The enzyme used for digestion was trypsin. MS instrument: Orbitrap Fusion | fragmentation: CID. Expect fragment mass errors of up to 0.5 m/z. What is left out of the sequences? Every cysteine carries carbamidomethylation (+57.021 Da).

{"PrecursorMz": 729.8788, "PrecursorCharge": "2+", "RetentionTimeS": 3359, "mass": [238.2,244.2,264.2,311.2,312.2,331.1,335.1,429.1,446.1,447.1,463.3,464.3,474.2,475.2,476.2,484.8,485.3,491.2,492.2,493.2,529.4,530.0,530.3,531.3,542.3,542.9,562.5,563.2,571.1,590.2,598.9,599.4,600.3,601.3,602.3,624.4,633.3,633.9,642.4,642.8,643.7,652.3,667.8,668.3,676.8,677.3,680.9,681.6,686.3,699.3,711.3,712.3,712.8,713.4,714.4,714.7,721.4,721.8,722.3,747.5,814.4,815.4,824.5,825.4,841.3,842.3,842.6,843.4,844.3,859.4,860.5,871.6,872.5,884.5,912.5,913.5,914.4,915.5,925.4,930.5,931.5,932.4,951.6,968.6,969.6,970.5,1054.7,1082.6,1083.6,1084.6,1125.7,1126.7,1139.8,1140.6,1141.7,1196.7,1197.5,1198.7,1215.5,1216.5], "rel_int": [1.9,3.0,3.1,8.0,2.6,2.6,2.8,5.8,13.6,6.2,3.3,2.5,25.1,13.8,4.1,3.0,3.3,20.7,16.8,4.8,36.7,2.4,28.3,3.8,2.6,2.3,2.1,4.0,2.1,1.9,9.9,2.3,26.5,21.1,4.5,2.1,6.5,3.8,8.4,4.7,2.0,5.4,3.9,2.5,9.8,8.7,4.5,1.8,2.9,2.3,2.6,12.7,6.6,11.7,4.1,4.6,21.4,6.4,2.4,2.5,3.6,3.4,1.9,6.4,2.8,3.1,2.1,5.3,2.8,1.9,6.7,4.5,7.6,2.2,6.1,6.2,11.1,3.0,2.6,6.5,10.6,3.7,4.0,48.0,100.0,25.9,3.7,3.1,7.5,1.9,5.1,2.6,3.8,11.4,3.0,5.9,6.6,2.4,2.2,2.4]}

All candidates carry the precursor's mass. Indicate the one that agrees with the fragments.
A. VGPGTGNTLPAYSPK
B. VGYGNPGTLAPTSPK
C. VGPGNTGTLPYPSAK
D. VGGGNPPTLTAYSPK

B; VGYGNPGTLAPTSPK. Counting the matched b and y ions gives 5 for A, 17 for B, 2 for C and 4 for D.

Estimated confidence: 99%
Ions assigned: y2+ (244.2), y5+ (529.4), y6+ (600.3), y8+ (814.4), y9+ (871.6), y10+ (968.6), y11+ (1082.6), b5+ (491.2), b9+ (859.4), b10+ (930.5), b13+ (1215.5), b5-NH3+ (474.2), b9-H2O+ (841.3), b10-H2O+ (912.5), b10-NH3+ (913.5), b13-H2O+ (1197.5), a5+ (463.3)